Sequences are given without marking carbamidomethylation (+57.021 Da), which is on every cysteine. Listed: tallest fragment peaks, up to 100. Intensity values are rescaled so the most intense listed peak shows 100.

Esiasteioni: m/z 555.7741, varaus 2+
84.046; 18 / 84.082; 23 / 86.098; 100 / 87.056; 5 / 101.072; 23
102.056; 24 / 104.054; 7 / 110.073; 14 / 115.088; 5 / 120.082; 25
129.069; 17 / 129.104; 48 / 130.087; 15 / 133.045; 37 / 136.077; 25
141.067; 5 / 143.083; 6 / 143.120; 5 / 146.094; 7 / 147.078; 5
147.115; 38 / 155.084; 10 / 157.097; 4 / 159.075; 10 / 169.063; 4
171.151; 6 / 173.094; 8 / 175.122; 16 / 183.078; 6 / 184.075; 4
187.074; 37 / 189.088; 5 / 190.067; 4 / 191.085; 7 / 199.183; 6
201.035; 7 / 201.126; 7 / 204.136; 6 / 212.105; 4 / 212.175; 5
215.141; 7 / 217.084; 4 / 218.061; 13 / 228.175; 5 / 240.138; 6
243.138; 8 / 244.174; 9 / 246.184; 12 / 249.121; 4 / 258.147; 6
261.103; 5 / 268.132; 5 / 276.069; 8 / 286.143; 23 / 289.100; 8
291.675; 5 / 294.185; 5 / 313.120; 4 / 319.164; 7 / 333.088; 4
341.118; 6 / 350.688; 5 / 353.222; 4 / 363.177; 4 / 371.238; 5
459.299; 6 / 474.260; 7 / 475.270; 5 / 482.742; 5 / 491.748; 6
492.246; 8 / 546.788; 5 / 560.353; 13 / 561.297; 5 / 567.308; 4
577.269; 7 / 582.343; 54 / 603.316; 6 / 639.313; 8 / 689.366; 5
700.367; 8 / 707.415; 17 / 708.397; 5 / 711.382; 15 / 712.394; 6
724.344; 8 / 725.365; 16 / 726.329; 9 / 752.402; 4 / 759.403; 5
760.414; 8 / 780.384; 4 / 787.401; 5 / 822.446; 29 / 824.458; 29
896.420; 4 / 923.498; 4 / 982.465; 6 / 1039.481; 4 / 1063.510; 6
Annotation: {"y1-18": 129.104, "y1": 147.115, "C(cam) immonium": 133.045, "y7": 822.446, "F immonium": 120.082, "K-17 immonium": 84.082, "a2": 101.072, "y6": 707.415, "b2": 129.069, "y1-17": 130.087, "y5": 560.353, "y2": 246.184, "b3": 289.100, "y8(2+)": 491.748, "y4": 459.299, "y2-18": 228.175, "a3": 261.103, "y8-18(2+)": 482.742, "N immonium": 87.056}
Candidate: AGCDFTNVVK
Certainty: 98%
Modified residues: only the fixed ones; Error: +14.5 ppm; Cleavages seen: 7 of 9; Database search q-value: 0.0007; Species: Homo sapiens; Precursor neutral mass: 1109.534 Da; Order not fixed by the main ion series: A1-G2, N7-V8

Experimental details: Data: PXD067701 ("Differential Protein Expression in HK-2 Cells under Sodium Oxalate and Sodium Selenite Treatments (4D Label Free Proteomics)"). The biological material was derived from Homo sapiens. Experimental condition: strain: HK-2; material: cells. Cleavage enzyme: trypsin. Mass spectrometer Q Exactive, fragmentation HCD.